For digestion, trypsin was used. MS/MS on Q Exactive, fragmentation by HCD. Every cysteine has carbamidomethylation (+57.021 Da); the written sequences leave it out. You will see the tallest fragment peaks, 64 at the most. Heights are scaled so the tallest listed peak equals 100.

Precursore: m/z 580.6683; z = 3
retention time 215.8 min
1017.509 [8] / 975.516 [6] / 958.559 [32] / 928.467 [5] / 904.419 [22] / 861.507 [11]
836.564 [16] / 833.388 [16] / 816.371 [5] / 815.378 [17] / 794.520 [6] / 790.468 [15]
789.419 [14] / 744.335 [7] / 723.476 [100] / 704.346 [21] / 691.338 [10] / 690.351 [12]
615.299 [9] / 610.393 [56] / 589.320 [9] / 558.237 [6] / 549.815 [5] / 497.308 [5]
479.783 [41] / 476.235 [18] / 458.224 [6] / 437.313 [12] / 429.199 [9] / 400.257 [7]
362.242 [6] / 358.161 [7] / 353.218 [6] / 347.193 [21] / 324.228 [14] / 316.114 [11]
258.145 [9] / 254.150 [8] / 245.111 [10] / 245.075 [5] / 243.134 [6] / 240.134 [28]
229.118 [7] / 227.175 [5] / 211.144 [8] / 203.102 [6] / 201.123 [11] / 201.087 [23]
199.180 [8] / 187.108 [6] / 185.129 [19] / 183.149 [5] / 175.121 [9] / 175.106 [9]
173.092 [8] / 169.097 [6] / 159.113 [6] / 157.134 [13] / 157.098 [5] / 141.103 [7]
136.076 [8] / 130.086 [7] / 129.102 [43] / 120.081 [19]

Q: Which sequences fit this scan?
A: TGKPLLIIAEDIEKEA [99%]

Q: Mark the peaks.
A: 723.476 = b7, 610.393 = b6, 201.087 = y2-H2O, 904.419 = y8, 347.193 = y3, 704.346 = y6, 476.235 = y4, 815.378 = y7-H2O, 833.388 = y7, 836.564 = b8, 324.228 = int(PLL), 437.313 = int(PLLI), 316.114 = int(AED), 589.320 = y5, 429.199 = int(IAED), 1017.509 = y9, 358.161 = int(EDI), 362.242 = b7++, 458.224 = y4-H2O, 497.308 = b5